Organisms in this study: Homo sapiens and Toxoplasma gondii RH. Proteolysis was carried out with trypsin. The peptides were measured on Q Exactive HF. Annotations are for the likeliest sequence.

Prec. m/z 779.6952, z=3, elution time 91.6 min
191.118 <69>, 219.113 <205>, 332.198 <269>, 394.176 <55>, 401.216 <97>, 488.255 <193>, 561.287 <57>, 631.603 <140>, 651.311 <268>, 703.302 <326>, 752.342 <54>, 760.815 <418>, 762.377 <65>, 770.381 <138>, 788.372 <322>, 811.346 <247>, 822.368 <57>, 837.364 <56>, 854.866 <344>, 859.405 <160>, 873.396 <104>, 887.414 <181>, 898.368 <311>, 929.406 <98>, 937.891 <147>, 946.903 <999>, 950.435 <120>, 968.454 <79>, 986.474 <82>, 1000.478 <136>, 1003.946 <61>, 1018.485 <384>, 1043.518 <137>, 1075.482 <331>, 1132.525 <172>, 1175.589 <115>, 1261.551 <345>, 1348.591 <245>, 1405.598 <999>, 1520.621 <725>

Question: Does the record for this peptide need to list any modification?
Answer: Yes, the peptide has deamidation on N9.

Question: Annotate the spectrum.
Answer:
* 401.216 = y3
* 488.255 = y4
* 651.311 = y5
* 788.372 = y6
* 859.405 = y7
* 1075.482 = y9
* 1261.551 = y11
* 1348.591 = y12
* 1405.598 = y13
* 703.302 = y13^2+
* 1520.621 = y14
* 760.815 = y14^2+
* 811.346 = y15^2+
* 854.866 = y16^2+
* 898.368 = y17^2+
* 946.903 = y18^2+
* 219.113 = b2
* 332.198 = b3
* 929.406 = y8-17
* 937.891 = y18-18^2+
* 191.118 = a2

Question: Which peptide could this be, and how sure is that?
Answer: AFLLPSSTN(+0.98)GSGEESAHYSPER
Assignment confidence: 99%

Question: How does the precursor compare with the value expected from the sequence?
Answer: The calculated value is m/z 779.6925, and the resulting error is +3.5 ppm.

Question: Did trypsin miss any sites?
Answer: It has none.

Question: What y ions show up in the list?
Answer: y3, y4, y5, y6, y7, y9, y11, y12, y13, y14, y15, y16, y17 and y18.